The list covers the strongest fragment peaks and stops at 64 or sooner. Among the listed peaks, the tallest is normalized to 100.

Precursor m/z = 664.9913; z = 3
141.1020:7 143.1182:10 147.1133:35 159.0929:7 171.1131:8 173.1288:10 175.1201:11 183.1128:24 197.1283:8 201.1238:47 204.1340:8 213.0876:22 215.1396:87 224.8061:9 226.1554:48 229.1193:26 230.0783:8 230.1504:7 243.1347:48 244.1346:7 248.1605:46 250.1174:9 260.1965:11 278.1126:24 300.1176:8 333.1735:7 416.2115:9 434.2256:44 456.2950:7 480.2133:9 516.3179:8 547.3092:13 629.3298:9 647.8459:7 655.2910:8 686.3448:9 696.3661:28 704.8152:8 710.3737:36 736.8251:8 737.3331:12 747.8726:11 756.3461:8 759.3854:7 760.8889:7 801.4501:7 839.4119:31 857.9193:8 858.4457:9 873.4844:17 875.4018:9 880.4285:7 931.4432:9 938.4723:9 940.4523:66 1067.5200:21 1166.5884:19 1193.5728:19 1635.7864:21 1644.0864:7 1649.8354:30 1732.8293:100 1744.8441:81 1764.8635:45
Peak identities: y1 (147.1133), y2 (248.1605), y4 (434.2256), y5 (547.3092), y6 (710.3737), y7 (839.4119), y8 (938.4723), y9 (1067.5200), y10 (1166.5884), y11²⁺ (647.8459), y12²⁺ (696.3661), y15 (1649.8354), y16 (1764.8635), y17²⁺ (940.4523), b2 (229.1193), y2-H2O (230.1504), y4-H2O (416.2115), y14-H2O²⁺ (759.3854), y17-H2O²⁺ (931.4432), a2 (201.1238), int(LG-CO) (143.1182), int(LG) (171.1131), int(PK) (226.1554), int(DN) (230.0783)
Suggested sequence: IDDNGSPKVEVEYLGETK - probable, 90%
Modified residues: none
Formula: C86H137N21O33
Monoisotopic mass: 1991.9688 Da
Mass error: -8.4 ppm
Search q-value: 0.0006
Observed mass: 1991.952 Da
Order not fixed by the main ion series: N4-S6, G15-E16

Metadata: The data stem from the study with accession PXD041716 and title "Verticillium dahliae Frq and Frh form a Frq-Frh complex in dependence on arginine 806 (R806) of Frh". Organism of origin: Verticillium dahliae JR2. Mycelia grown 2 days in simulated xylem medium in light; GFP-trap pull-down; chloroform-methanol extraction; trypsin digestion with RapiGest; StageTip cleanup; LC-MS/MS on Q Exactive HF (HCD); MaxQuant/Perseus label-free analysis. Recorded for this sample: strain: JR2; material: mycelium; medium: simulated xylem medium; time: 2 days; extract: GFP pull-down eluate. The digestion used trypsin. The instrument in this experiment was Q Exactive HF. Fragment peaks have been charge-reduced to 1+ wherever their charge could be determined.